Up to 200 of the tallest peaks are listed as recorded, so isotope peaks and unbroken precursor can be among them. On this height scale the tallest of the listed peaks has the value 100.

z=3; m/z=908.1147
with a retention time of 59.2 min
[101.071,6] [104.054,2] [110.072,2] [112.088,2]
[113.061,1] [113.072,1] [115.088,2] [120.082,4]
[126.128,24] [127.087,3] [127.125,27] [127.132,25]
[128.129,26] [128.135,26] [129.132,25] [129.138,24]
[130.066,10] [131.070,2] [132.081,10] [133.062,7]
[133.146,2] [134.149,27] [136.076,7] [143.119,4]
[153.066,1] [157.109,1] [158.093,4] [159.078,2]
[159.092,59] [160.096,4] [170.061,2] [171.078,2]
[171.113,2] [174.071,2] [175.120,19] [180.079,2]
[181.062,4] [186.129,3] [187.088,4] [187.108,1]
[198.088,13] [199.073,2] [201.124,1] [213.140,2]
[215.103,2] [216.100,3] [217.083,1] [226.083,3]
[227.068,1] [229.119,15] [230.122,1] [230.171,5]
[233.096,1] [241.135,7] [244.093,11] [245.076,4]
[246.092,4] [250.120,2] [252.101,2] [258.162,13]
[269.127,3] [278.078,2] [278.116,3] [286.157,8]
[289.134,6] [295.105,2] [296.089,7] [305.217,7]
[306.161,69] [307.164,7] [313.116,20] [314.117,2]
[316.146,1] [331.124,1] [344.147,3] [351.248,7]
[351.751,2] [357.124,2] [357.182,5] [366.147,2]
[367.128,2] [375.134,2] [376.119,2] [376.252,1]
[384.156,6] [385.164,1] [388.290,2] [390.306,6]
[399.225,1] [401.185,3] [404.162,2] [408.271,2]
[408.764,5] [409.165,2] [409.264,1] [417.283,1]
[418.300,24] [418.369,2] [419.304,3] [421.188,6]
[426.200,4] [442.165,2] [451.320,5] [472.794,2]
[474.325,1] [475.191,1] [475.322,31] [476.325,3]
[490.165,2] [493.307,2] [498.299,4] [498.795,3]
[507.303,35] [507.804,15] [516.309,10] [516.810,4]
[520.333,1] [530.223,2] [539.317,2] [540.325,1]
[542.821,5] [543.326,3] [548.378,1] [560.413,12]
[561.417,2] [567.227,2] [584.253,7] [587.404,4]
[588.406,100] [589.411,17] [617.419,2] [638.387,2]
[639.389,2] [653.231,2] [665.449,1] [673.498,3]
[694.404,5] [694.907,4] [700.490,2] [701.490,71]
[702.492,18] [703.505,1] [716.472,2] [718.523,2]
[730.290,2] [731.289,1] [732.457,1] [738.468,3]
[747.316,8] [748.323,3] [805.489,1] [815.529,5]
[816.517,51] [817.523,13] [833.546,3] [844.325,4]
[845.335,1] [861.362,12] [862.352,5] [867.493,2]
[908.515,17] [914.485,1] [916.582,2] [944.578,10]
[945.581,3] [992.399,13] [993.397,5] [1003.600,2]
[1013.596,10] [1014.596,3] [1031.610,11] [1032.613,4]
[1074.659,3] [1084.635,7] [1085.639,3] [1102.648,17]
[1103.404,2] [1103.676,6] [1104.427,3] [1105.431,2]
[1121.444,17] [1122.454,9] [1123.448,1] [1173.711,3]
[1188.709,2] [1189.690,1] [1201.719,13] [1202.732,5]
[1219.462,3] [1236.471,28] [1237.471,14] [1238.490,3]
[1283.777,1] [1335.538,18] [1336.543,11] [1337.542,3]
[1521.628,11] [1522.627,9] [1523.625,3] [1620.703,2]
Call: [TMTpro]-IGILDQSAVWVDEMNYYDMR
Reliability: 0.99
Competing matches: -
Calculated monoisotopic mass: 2721.3103 Da
Precursor mass error: +4.4 ppm
Share of listed intensity explained: 78%
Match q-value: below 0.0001
Measured neutral mass: 2721.322 Da
Annotated peaks: 175.120 -> y1+, 306.161 -> y2+, 421.188 -> y3+, 584.253 -> y4+, 747.316 -> y5+, 861.362 -> y6+, 992.399 -> y7+, 1121.444 -> y8+, 1236.471 -> y9+, 1335.538 -> y10+, 1521.628 -> y11+, 1620.703 -> y12+, 418.300 -> b1+, 475.322 -> b2+, 588.406 -> b3+, 701.490 -> b4+, 816.517 -> b5+, 944.578 -> b6+, 1031.610 -> b7+, 1102.648 -> b8+, 1201.719 -> b9+, 157.109 -> y1-H2O+, 158.093 -> y1-NH3+, 289.134 -> y2-NH3+, 404.162 -> y3-NH3+, 567.227 -> y4-NH3+, 730.290 -> y5-NH3+, 844.325 -> y6-NH3+, 1013.596 -> b7-H2O+, 1084.635 -> b8-H2O+, 390.306 -> a1+, 560.413 -> a3+, 673.498 -> a4+, 916.582 -> a6+, 1074.659 -> a8+, 143.119 -> internal GI-CO, 159.078 -> internal SA, 171.113 -> internal GI, 187.108 -> internal VD-CO, 198.088 -> internal QS-H2O, 201.124 -> internal LD-CO, 215.103 -> internal VD, 216.100 -> internal QS, 217.083 -> internal DE-CO, 227.068 -> internal DE-H2O, 229.119 -> internal LD, 244.093 -> internal DQ, 245.076 -> internal DE, 246.092 -> internal MN, 250.120 -> internal NY-CO, 258.162 -> internal VW-CO, 278.116 -> internal NY, 286.157 -> internal VW, 313.116 -> internal DQS-H2O, 331.124 -> internal DQS, 344.147 -> internal VDE, 357.124 -> internal EMN-H2O, 375.134 -> internal EMN, 376.119 -> internal DEM, 399.225 -> internal GILD, 401.185 -> internal WVD, 442.165 -> internal YYD, 475.191 -> internal VDEM, 490.165 -> internal DEMN, 101.071 -> imm Q, 104.054 -> imm M, 112.088 -> imm R-NH3, 136.076 -> imm Y, 159.092 -> imm W, 305.217 -> cleaved tag, 126.128 -> reporter ion, 127.125 -> reporter ion, 127.132 -> reporter ion, 128.129 -> reporter ion, 128.135 -> reporter ion, 129.132 -> reporter ion, 129.138 -> reporter ion, 133.146 -> reporter ion, 134.149 -> reporter ion, 160.096 -> imm W iso1, 230.122 -> internal LD iso1, 307.164 -> y2+ iso1, 314.117 -> internal DQS-H2O iso1, 419.304 -> b1+ iso1, 476.325 -> b2+ iso1, 561.417 -> a3+ iso1, 589.411 -> b3+ iso1, 702.492 -> b4+ iso1, 731.289 -> y5-NH3+ iso1, 748.323 -> y5+ iso1, 817.523 -> b5+ iso1, 845.335 -> y6-NH3+ iso1, 945.581 -> b6+ iso1, 993.397 -> y7+ iso1, 1014.596 -> b7-H2O+ iso1, 1032.613 -> b7+ iso1, 1085.639 -> b8-H2O+ iso1, 1122.454 -> y8+ iso1, 1123.448 -> y8+ iso2, 1202.732 -> b9+ iso1, 1237.471 -> y9+ iso1, 1336.543 -> y10+ iso1, 1337.542 -> y10+ iso2, 1522.627 -> y11+ iso1, 1523.625 -> y11+ iso2

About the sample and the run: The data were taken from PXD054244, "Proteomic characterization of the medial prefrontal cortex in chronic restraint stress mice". The biological material was derived from Mus musculus. Experimental condition: material: medial prefrontal cortex. Enzyme used for proteolysis: trypsin. Spectra were acquired on Orbitrap Fusion Lumos.